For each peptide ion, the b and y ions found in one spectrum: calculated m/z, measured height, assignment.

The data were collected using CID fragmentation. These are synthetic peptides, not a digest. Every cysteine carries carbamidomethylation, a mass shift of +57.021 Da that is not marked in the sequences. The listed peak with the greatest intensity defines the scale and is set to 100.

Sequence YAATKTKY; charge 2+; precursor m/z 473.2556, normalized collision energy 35
picco 182.081 int. 44 <y1>
picco 235.108 int. 70 <b2>
picco 306.145 int. 19 <b3>
picco 310.176 int. 4 <y2>
picco 356.205 int. 37 <y6(2+)>
picco 382.719 int. 74 <b7(2+)>
picco 391.724 int. 100 <y7(2+)>
picco 407.193 int. 30 <b4>
picco 411.224 int. 19 <y3>
picco 535.287 int. 19 <b5>
picco 539.319 int. 22 <y4>
picco 636.335 int. 15 <b6>
picco 640.366 int. 30 <y5>
picco 711.404 int. 85 <y6>
picco 764.430 int. 56 <b7>
picco 782.441 int. 30 <y7>

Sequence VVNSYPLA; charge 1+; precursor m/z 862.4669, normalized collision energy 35
picco 300.192 int. 15 <y3>
picco 313.187 int. 4 <b3>
picco 400.219 int. 3 <b4>
picco 463.255 int. 6 <y4>
picco 550.287 int. 2 <y5>
picco 563.282 int. 100 <b5>
picco 660.335 int. 4 <b6>
picco 664.330 int. 5 <y6>
picco 773.419 int. 18 <b7>

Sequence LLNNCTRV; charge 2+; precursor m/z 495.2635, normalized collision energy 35
picco 227.175 int. 25 <b2>
picco 274.187 int. 8 <y2>
picco 325.158 int. 1 <y5(2+)>
picco 341.218 int. 7 <b3>
picco 375.235 int. 14 <y3>
picco 382.179 int. 31 <y6(2+)>
picco 436.724 int. 33 <b7(2+)>
picco 438.721 int. 16 <y7(2+)>
picco 455.261 int. 5 <b4>
picco 535.266 int. 12 <y4>
picco 615.292 int. 4 <b5>
picco 649.309 int. 19 <y5>
picco 716.340 int. 2 <b6>
picco 763.352 int. 100 <y6>
picco 876.436 int. 3 <y7>

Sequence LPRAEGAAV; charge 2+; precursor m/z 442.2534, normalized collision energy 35
picco 189.123 int. 31 <y2>
picco 211.144 int. 2 <b2>
picco 312.677 int. 9 <b6(2+)>
picco 317.182 int. 2 <y4>
picco 348.195 int. 9 <b7(2+)>
picco 367.245 int. 3 <b3>
picco 383.714 int. 100 <b8(2+)>
picco 385.711 int. 13 <y8(2+)>
picco 517.262 int. 1 <y6>
picco 567.325 int. 13 <b5>
picco 624.346 int. 5 <b6>
picco 673.363 int. 5 <y7>
picco 695.383 int. 75 <b7>
picco 766.421 int. 99 <b8>
picco 770.416 int. 5 <y8>

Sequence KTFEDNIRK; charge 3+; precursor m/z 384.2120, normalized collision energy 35
picco 265.674 int. 83 <y4(2+)>
picco 303.214 int. 10 <y2>
picco 323.188 int. 28 <y5(2+)>
picco 368.169 int. 14 <b6(2+)>
picco 416.298 int. 10 <y3>
picco 461.243 int. 48 <y7(2+)>
picco 502.762 int. 14 <b8(2+)>
picco 506.261 int. 7 <b4>
picco 511.767 int. 100 <y8(2+)>
picco 621.288 int. 14 <b5>

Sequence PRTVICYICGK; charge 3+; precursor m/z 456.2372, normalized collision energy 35
picco 147.113 int. 1 <y1>
picco 204.134 int. 3 <y2>
picco 227.642 int. 6 <b4(2+)>
picco 239.128 int. 5 <y4(2+)>
picco 254.161 int. 3 <b2>
picco 284.184 int. 19 <b5(2+)>
picco 320.660 int. 13 <y5(2+)>
picco 355.209 int. 11 <b3>
picco 364.165 int. 99 <y3>
picco 400.675 int. 67 <y6(2+)>
picco 445.731 int. 30 <b7(2+)>
picco 477.249 int. 56 <y4>
picco 502.273 int. 7 <b8(2+)>
picco 506.751 int. 2 <y8(2+)>
picco 557.275 int. 2 <y9(2+)>
picco 567.361 int. 51 <b5>
picco 582.289 int. 4 <b9(2+)>
picco 610.799 int. 4 <b10(2+)>
picco 635.326 int. 7 <y10(2+)>
picco 640.312 int. 100 <y5>
picco 727.392 int. 14 <b6>
picco 800.343 int. 38 <y6>
picco 890.455 int. 6 <b7>

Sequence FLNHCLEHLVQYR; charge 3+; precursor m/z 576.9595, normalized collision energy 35
picco 175.119 int. 2 <y1>
picco 233.624 int. 19 <y3(2+)>
picco 261.160 int. 7 <b2>
picco 338.182 int. 4 <y2>
picco 339.700 int. 2 <y5(2+)>
picco 375.203 int. 2 <b3>
picco 393.192 int. 2 <b6(2+)>
picco 408.230 int. 22 <y6(2+)>
picco 457.713 int. 2 <b7(2+)>
picco 466.241 int. 19 <y3>
picco 472.751 int. 3 <y7(2+)>
picco 512.262 int. 32 <b4>
picco 526.243 int. 72 <b8(2+)>
picco 529.293 int. 7 <y8(2+)>
picco 565.309 int. 71 <y4>
picco 582.785 int. 12 <b9(2+)>
picco 609.308 int. 27 <y9(2+)>
picco 632.319 int. 10 <b10(2+)>
picco 672.292 int. 3 <b5>
picco 677.838 int. 22 <y10(2+)>
picco 678.393 int. 64 <y5>
picco 696.348 int. 9 <b11(2+)>
picco 734.859 int. 100 <y11(2+)>
picco 777.880 int. 3 <b12(2+)>
picco 785.376 int. 3 <b6>
picco 791.401 int. 9 <y12(2+)>
picco 815.452 int. 9 <y6>
picco 914.419 int. 19 <b7>
picco 944.495 int. 3 <y7>
picco 1051.478 int. 3 <b8>
picco 1057.579 int. 2 <y8>
picco 1217.609 int. 2 <y9>

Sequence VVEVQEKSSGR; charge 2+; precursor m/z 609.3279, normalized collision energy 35
picco 175.119 int. 6 <y1>
picco 199.144 int. 20 <b2>
picco 232.140 int. 5 <y2>
picco 319.172 int. 13 <y3>
picco 328.187 int. 30 <b3>
picco 332.175 int. 1 <y6(2+)>
picco 396.204 int. 5 <y7(2+)>
picco 406.204 int. 47 <y4>
picco 406.729 int. 8 <b7(2+)>
picco 427.255 int. 8 <b4>
picco 445.738 int. 55 <y8(2+)>
picco 493.761 int. 5 <b9(2+)>
picco 510.259 int. 100 <y9(2+)>
picco 522.272 int. 2 <b10(2+)>
picco 534.299 int. 46 <y5>
picco 555.314 int. 10 <b5>
picco 559.794 int. 45 <y10(2+)>
picco 663.342 int. 43 <y6>
picco 684.356 int. 15 <b6>
picco 791.401 int. 62 <y7>
picco 812.451 int. 3 <b7>
picco 890.469 int. 33 <y8>
picco 899.483 int. 3 <b8>
picco 986.515 int. 2 <b9>
picco 1019.512 int. 43 <y9>
picco 1043.537 int. 3 <b10>

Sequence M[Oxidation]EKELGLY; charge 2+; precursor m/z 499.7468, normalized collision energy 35
picco 182.081 int. 43 <y1>
picco 277.085 int. 3 <b2>
picco 295.165 int. 7 <y2>
picco 352.187 int. 5 <y3>
picco 409.210 int. 33 <b7(2+)>
picco 465.271 int. 3 <y4>
picco 534.223 int. 4 <b4>
picco 647.307 int. 13 <b5>
picco 704.328 int. 21 <b6>
picco 722.408 int. 9 <y6>
picco 817.412 int. 100 <b7>

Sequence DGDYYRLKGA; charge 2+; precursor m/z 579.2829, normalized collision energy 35
picco 173.056 int. 1 <b2>
picco 275.171 int. 3 <y3>
picco 288.083 int. 13 <b3>
picco 388.255 int. 3 <y4>
picco 435.745 int. 52 <y7(2+)>
picco 442.201 int. 3 <b7(2+)>
picco 451.146 int. 5 <b4>
picco 493.259 int. 11 <y8(2+)>
picco 506.248 int. 10 <b8(2+)>
picco 521.769 int. 100 <y9(2+)>
picco 534.759 int. 16 <b9(2+)>
picco 544.357 int. 14 <y5>
picco 614.209 int. 2 <b5>
picco 707.420 int. 19 <y6>
picco 770.310 int. 11 <b6>
picco 870.483 int. 9 <y7>
picco 883.394 int. 22 <b7>
picco 985.510 int. 1 <y8>
picco 1011.489 int. 9 <b8>

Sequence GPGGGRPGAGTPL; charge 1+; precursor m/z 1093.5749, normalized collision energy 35
picco 482.247 int. 45 <b6>
picco 612.335 int. 30 <y7>
picco 636.321 int. 5 <b8>
picco 707.358 int. 6 <b9>
picco 764.380 int. 11 <b10>
picco 768.436 int. 3 <y8>
picco 825.458 int. 6 <y9>
picco 865.427 int. 17 <b11>
picco 882.479 int. 23 <y10>
picco 939.501 int. 100 <y11>
picco 962.480 int. 24 <b12>
picco 1036.553 int. 6 <y12>